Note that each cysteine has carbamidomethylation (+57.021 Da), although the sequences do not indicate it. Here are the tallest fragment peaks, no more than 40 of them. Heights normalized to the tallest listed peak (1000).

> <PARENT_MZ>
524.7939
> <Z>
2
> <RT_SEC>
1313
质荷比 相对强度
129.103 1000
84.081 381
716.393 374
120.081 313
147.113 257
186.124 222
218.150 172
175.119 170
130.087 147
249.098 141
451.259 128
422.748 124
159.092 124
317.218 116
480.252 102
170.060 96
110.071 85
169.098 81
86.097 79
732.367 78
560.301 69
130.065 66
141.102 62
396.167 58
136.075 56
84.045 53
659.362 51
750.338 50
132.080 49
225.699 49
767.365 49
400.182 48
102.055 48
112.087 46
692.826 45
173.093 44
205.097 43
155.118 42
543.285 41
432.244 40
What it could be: {"FGKGVQDVAK": "99%"}
Chemical formula: C47H77N13O14
Error: +1.9 ppm
Explained intensity: 66%
Backbone bonds with an ion: 9 of 9
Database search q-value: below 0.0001
From protein: Isoleucine--tRNA ligase (ileS, A0ABY6I3Z1)
Protein positions: 885-894
Species: Streptomyces peucetius
Measured neutral mass: 1047.573 Da
Stretches of unproven order: none
Interpreted peaks:
84.05: immonium Q-NH3
84.08: immonium K-NH3
120.08: immonium F
129.10: y1-H2O
130.09: y1-NH3
147.11: y1
205.10: b2
218.15: y2
317.22: y3
400.18: int. GVQD
422.75: y8 2+
432.24: y4
451.26: y9 2+
543.29: y5-NH3
560.30: y5
659.36: y6
716.39: y7
732.37: b7

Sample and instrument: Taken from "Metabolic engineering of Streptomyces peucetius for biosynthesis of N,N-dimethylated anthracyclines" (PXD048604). Sample origin: Streptomyces peucetius subsp. caesius. Digestion protease: trypsin. Which instrument and fragmentation? Q Exactive HF and HCD.